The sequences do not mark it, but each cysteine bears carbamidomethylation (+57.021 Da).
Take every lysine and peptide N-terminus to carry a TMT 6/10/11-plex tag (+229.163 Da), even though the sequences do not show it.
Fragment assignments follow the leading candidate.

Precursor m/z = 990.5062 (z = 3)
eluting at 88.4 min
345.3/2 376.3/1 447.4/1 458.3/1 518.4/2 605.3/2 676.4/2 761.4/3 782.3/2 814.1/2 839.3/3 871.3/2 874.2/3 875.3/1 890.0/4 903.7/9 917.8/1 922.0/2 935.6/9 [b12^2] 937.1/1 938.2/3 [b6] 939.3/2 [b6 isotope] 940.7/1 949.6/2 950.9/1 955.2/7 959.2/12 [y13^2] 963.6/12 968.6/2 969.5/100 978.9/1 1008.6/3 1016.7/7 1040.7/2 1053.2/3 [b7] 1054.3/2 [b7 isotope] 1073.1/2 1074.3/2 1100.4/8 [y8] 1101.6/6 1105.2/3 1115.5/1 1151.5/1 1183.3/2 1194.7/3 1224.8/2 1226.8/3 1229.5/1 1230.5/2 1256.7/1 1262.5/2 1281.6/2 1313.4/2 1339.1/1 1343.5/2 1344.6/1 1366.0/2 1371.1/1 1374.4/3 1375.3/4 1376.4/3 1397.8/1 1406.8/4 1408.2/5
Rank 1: DIFAM(ox)DDKSENEPIENEAAK 0.99
Precursor error: +0.8 ppm
Intensity explained: 13%
Bonds covered: 3 of 19
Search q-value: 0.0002
Protein's organism: Homo sapiens
Neutral mass: 2968.497 Da

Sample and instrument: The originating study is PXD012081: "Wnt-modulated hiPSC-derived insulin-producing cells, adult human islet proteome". The sample was obtained from Homo sapiens. Conditions of this sample: run type: fraction series; material: hiPSC-derived pancreatic endocrine cells and adult pancreatic islets (mixed in TMT pool); extract: basic pH reversed-phase peptide fraction. Enzymatic digestion was performed using trypsin. Acquisition: CID on Orbitrap Fusion. MS2 resolution: low (0.5 m/z tolerance).